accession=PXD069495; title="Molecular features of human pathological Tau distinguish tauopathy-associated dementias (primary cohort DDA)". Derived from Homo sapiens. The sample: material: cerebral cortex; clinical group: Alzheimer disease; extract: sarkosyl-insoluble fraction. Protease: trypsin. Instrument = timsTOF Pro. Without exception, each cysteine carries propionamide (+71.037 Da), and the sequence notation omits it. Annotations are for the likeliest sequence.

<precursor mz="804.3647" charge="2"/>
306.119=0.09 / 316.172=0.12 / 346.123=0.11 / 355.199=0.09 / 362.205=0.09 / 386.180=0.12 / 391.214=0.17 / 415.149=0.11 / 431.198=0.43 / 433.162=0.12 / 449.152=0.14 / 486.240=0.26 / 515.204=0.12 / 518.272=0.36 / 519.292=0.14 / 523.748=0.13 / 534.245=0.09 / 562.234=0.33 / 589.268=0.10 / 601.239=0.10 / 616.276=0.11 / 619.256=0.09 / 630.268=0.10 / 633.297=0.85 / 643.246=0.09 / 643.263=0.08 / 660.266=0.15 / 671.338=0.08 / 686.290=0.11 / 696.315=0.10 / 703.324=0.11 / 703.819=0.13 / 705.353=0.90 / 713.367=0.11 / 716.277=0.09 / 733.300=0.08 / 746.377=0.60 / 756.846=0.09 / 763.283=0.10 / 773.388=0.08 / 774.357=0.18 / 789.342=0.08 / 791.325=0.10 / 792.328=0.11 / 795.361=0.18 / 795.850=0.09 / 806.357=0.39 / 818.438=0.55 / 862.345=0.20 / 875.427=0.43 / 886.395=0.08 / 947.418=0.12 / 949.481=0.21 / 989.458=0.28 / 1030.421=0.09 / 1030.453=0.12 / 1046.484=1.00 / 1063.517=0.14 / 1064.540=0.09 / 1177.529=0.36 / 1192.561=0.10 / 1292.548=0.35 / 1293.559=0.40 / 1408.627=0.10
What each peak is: 518.272 is y_4 | 633.297 is y_5 +D | 746.377 is y_6 +I | 875.427 is y_7 +E | 989.458 is y_8 +N | 1046.484 is y_9 +G | 523.748 is y_9 2+ | 1177.529 is y_10 +M | 589.268 is y_10 2+ | 1292.548 is y_11 +D | 703.324 is y_12 2+ +L | 316.172 is b_3 +MAL | 431.198 is b_4 +D | 562.234 is b_5 +M | 619.256 is b_6 +G | 733.300 is b_7 +N | 862.345 is b_8 +E | 616.276 is y_5-NH3 | 486.240 is y_8-H2O 2+ | 601.239 is b_6-H2O | 716.277 is b_7-NH3 | 534.245 is a_5 | 795.361 is p-H2O 2+ | 795.850 is p-NH3 2+ | 703.819 is y_12 2+ isotope | 1293.559 is y_11 isotope
Rank 1: MALDMGNEIDTQNR (prob. 0.99)
Modifications: none; Chemical formula: C63H106N20O25S2; Error: +4.3 ppm; Share of listed intensity explained: 56%; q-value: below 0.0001; Protein: Synaptosomal-associated protein 25 (SNAP25, P60880); Residues: 163-176; Measured neutral mass: 1606.715 Da; Order not shown by the fragments: M1-A2, T11-R14